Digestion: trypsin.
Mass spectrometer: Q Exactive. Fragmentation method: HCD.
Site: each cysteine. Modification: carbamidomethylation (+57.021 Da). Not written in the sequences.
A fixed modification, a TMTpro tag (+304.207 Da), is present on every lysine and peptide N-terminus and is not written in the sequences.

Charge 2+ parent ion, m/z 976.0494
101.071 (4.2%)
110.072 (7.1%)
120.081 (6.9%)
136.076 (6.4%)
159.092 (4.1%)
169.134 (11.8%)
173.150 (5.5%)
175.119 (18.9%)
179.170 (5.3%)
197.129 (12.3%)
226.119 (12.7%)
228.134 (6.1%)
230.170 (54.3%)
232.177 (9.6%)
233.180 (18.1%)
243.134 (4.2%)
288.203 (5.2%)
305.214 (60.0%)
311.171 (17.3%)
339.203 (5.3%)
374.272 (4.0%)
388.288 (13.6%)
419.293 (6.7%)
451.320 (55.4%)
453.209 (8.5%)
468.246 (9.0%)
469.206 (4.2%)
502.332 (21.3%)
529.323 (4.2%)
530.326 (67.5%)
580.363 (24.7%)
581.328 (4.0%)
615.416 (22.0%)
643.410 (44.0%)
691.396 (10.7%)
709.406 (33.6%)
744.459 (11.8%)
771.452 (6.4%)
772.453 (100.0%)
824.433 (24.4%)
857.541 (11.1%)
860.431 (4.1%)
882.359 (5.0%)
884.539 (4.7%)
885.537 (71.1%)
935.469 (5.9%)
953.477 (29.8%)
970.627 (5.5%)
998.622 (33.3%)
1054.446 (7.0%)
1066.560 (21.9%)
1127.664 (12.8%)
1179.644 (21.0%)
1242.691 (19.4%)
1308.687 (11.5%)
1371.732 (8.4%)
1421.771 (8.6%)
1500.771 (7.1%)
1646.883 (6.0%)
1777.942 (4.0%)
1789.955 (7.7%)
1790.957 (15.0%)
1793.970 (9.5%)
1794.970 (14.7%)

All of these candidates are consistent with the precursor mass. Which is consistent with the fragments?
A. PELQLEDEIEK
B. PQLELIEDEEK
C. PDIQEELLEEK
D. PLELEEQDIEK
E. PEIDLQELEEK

Result: B, PQLELIEDEEK. b and y ion matches: 8 for A, 18 for B, 6 for C, 4 for D and 6 for E.

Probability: 99%
Labelled peaks: immonium Q at 101.071, int LE at 243.134, tag ion at 305.214, a1 at 374.272, y1 at 451.320, a2 at 502.332, b2 at 530.326, y2 at 580.363, a3 at 615.416, b3 at 643.410, y3-H2O at 691.396, y3 at 709.406, a4 at 744.459, b4 at 772.453, y4 at 824.433, a5 at 857.541, b5 at 885.537, y5-H2O at 935.469, y5 at 953.477, a6 at 970.627, b6 at 998.622, y6 at 1066.560, b7 at 1127.664, y7 at 1179.644, b8 at 1242.691, y8 at 1308.687, b9 at 1371.732, y9 at 1421.771, b10 at 1500.771